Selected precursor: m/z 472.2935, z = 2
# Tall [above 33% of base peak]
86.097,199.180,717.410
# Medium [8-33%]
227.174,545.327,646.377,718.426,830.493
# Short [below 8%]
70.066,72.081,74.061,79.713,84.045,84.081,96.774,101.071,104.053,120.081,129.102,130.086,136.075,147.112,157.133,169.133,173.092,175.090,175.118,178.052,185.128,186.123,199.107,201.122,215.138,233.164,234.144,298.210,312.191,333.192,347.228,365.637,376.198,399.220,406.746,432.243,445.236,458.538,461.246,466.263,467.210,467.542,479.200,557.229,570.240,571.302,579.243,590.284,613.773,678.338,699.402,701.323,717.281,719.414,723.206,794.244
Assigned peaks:
y1 +K	147.112
y2 +S	234.144
y3 +L	347.228
y5 +PT	545.327
y6 +T	646.377
y7 +A	717.410
y8 +L	830.493
b2 +IL	227.174
b3 +A	298.210
y1-H2O	129.102
y1-NH3	130.086
y7-H2O	699.402
y8-H2O 2+	406.746
a2	199.180
int(LA-CO)	157.133
int(AT)	173.092
int(LA)	185.128
int(TP)	199.107
int(LS)	201.122
int(TL)	215.138
int(PTL)	312.191
int(PTLS)	399.220
Imm-P	70.066
Imm-T	74.061
Imm-K-NH3	84.081
Imm-L/I	86.097
Possible identities: {"ILATPTLSK": 0.99}
Modifications: none; Elemental formula: C43H78N10O13; Precursor error: -2.7 ppm; Explained intensity: 76%; Bond coverage: 7 of 8; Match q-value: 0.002; Measured neutral mass: 942.572 Da; Residues whose order the peaks leave open: P5-T6

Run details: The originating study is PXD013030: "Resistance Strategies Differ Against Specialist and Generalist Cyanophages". For digestion, trypsin was used. Data were collected with HCD fragmentation on Q Exactive.